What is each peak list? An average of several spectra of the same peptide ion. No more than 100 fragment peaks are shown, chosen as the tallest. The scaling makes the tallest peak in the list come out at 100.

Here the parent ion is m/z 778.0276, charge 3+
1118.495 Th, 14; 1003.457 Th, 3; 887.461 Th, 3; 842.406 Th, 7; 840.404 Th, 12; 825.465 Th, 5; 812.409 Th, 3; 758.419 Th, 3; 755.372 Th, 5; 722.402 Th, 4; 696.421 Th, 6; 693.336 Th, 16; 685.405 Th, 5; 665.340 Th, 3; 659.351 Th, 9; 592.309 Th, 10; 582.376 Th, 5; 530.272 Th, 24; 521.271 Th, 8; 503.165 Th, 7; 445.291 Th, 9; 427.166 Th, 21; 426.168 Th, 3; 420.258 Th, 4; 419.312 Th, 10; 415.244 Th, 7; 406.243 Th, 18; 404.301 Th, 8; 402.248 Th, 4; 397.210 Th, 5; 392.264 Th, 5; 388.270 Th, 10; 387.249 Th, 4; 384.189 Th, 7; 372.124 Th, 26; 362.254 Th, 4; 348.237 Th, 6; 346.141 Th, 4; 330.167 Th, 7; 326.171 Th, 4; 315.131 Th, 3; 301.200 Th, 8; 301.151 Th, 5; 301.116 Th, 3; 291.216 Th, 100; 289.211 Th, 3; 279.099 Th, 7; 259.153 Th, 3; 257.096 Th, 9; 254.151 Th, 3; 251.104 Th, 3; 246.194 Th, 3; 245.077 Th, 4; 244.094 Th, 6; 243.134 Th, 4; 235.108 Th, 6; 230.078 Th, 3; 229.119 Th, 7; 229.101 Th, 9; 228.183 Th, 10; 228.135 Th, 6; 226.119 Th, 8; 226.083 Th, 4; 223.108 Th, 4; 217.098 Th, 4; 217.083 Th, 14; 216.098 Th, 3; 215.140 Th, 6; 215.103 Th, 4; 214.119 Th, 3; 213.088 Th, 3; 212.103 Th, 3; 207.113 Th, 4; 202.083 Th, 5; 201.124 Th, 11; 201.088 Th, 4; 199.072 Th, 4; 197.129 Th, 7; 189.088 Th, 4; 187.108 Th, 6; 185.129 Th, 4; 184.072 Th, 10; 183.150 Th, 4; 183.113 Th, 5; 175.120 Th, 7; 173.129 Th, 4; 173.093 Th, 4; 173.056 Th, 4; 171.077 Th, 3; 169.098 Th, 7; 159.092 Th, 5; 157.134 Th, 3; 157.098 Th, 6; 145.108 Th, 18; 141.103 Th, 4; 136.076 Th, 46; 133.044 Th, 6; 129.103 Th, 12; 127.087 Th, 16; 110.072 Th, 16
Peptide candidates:
#1 [+144.1021]-NGVDYFYDLVC[+57.0215]SYADDK[+144.1021] - 99%
PTMs: an iTRAQ 4-plex tag on the N-terminus, carbamidomethylation on C11 and an iTRAQ 4-plex tag on K17
Formula: C99[13C]6H150N22[15N]2O34S
Backbone bonds with an ion: 12 of 16
Order taken from the database: G2-V3, Y7-D8, L9-C11
Peak identities: imm. C(cam) = 133.044, imm. Y = 136.076, cleaved tag = 145.108, b(1) = 259.153, y(1) = 291.216, a(3) = 387.249, y(2) = 406.243, b(3) = 415.244, DYF internal = 426.168, y(3) = 521.271, b(4) = 530.272, y(4) = 592.309, a(5) = 665.340, b(5) = 693.336, y(5) = 755.372, a(6) = 812.409, b(6) = 840.404, y(6) = 842.406, b(8) = 1118.495

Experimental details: The biological source of the sample is Plasmodium falciparum. Fragmentation type: HCD.